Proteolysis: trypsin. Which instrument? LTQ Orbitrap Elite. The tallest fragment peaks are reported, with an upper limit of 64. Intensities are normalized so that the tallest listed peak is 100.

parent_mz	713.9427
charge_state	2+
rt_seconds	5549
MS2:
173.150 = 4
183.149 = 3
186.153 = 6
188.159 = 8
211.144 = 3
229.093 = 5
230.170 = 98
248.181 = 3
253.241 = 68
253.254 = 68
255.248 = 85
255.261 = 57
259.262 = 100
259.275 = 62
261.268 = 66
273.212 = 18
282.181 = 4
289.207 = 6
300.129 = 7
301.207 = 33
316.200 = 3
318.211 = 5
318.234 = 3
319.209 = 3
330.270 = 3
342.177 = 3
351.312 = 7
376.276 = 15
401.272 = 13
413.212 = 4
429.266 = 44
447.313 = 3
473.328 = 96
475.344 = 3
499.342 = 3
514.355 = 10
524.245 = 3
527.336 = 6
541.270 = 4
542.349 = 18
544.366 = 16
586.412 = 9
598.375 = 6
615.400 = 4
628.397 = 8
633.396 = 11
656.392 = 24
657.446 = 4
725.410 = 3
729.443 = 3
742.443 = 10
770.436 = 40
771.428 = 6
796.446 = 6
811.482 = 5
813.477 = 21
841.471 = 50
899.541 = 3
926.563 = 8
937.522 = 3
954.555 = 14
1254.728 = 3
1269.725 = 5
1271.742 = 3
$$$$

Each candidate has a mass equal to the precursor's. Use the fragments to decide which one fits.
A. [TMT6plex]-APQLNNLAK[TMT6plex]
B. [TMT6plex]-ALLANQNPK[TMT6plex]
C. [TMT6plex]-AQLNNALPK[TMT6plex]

The answer is C.

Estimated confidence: confident
Matched peaks:
ion	m/z
y1	376.276
y2	473.328
y3	586.412
y4	657.446
b1	301.207
b2	429.266
b3	542.349
b4	656.392
b5	770.436
b6	841.471
b7	954.555
b7-NH3	937.522
a1	273.212
a2	401.272
a3	514.355
a4	628.397
a5	742.443
a6	813.477
a7	926.563
internal ALP	282.181
internal NNA	300.129
internal LNN	342.177
internal LNNA	413.212
intact tag	230.170